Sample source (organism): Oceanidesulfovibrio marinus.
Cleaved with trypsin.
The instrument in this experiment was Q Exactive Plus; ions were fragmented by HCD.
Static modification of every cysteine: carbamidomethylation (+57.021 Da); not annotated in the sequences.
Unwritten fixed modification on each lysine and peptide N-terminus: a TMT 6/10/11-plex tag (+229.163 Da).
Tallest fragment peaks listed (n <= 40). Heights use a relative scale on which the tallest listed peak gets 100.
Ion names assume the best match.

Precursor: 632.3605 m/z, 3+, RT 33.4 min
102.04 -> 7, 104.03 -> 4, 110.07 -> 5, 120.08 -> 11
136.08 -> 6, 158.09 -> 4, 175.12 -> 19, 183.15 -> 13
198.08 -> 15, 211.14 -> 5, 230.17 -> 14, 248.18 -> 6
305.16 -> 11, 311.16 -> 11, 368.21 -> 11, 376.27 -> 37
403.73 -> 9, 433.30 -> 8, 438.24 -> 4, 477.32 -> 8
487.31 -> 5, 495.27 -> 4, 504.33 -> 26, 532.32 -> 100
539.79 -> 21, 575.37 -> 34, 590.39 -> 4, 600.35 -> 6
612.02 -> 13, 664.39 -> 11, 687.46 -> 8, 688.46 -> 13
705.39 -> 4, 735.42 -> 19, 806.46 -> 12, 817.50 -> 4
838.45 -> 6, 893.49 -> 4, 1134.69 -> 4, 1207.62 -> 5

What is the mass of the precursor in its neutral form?
In daltons, 1894.060, from (m/z − 1.00728) × 3.

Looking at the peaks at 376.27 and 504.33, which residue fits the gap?
That is a gap of 128.06, so it matches glutamine (Q) (residue mass 128.06).

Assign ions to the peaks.
ion	m/z
y1	376.27
y2	504.33
y3	575.37
y4	688.46
y5	817.50
b4	664.39
b5	735.42
b6	806.46
b7	893.49
b10	1207.62
y2-NH3	487.31
imm. Y	136.08
intact tag	230.17

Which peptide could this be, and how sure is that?
GYTLAASNAELAQK
Estimated confidence: 99%
Other possibilities: none found